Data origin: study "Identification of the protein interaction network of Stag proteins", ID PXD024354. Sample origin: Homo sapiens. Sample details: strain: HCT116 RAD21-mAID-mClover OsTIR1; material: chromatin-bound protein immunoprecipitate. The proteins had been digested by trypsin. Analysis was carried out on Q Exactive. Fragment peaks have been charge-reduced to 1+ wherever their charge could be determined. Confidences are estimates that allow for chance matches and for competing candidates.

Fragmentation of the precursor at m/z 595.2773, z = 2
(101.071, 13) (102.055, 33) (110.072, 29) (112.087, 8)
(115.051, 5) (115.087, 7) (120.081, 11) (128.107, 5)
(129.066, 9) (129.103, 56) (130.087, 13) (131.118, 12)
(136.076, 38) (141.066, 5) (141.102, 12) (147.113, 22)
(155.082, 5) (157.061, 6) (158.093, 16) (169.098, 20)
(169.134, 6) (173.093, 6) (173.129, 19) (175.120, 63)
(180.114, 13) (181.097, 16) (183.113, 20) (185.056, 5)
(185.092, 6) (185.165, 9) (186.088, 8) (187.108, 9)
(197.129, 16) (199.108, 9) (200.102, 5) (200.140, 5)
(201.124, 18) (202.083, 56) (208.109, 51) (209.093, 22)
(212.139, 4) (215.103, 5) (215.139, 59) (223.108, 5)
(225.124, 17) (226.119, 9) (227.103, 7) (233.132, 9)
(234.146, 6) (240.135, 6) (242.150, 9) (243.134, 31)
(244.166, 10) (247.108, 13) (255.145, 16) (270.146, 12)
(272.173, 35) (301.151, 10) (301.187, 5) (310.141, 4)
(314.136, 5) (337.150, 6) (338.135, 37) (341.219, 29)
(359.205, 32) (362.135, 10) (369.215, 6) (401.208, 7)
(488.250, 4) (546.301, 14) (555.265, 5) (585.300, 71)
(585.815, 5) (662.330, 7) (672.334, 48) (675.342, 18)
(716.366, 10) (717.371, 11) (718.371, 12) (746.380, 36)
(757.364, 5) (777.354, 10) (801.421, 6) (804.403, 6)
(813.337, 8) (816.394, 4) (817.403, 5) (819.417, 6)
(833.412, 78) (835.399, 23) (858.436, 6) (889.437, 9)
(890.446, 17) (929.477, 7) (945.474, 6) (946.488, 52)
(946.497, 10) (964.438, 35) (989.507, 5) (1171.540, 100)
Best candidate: QPEYSPESPR
Probability: 0.99
Theoretical neutral mass: 1188.5411 Da; Precursor error: -0.9 ppm; Share of listed intensity explained: 33%; Bonds covered: 8 of 9; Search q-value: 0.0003; Source protein: Coiled-coil domain-containing protein 86 (CCDC86, Q9H6F5); Protein positions: 106-115; Protein's organism: Homo sapiens; Stretches of unproven order: Q1-P2
Peak annotations: y(1) 175.120 | y(2) 272.173 | y(3) 359.205 | y(4) 488.250 | y(5) 585.300 | y(6) 672.334 | y(7) 835.399 | y(8) 964.438 | b(2) 226.119 | y(1)-17 158.093 | y(2)-17 255.145 | b(2)-18 208.109 | b(2)-17 209.093 | b(3)-18 337.150 | b(3)-17 338.135 | b(7)-18 813.337 | a(1) 101.071 | internal SPE 314.136 | imm E 102.055 | imm R-17 112.087 | imm Y 136.076